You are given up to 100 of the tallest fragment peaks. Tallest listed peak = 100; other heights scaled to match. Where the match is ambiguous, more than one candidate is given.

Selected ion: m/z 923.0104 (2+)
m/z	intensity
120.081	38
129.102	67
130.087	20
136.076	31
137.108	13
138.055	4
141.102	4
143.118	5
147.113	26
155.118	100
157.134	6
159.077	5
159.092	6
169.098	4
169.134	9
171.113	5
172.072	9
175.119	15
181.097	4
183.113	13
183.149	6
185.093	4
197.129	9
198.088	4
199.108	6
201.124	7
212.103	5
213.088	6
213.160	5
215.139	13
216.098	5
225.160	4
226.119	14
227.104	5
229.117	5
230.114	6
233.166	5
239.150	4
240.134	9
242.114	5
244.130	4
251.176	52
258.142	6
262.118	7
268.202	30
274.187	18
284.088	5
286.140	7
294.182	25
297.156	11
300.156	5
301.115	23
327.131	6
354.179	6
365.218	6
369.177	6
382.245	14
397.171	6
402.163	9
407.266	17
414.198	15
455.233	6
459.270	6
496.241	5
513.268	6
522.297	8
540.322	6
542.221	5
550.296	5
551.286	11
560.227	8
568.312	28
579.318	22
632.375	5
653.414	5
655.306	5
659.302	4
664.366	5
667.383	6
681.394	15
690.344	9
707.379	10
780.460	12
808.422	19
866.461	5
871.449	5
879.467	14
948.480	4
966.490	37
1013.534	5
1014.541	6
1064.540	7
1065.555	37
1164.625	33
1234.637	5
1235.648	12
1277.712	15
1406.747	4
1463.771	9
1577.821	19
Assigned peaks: y1-H2O (129.102) | b2-NH3 (251.176) | imm. F (120.081) | y10 (1065.555) | y9 (966.490) | y11 (1164.625) | b2 (268.202) | b5 (568.312) | y1 (147.113) | y2 (294.182) | NGE internal (301.115) | y5 (579.318) | y1-NH3 (130.087) | y7 (808.422) | y15 (1577.821) | y3 (407.266) | y12 (1277.712) | NGEI internal (414.198) | b6 (681.394) | y8 (879.467) | b3 (382.245) | b7 (780.460) | b5-NH3 (551.286) | y6 (707.379) | y14 (1463.771) | y6-NH3 (690.344) | TQGD internal (402.163) | NG internal (172.072) | y4 (522.297) | GDL internal (286.140) | DL-CO internal (201.124) | TQ internal (230.114) | b3-NH3 (365.218) | b5-H2O (550.296) | DL internal (229.117) | b6-NH3 (664.366) | GEI internal (300.156) | IV internal (213.160) | TQ-H2O internal (212.103) | SA internal (159.077) | y13 (1406.747) | y9-H2O (948.480)
Match: (+26.02)-IKNGEIVVSATQGDLFK (75%)

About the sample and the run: The sample was sourced from Treponema denticola ATCC 35405. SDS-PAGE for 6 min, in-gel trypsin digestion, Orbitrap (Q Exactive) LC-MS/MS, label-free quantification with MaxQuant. The digesting enzyme was trypsin. Spectra from Q Exactive, fragmentation method HCD.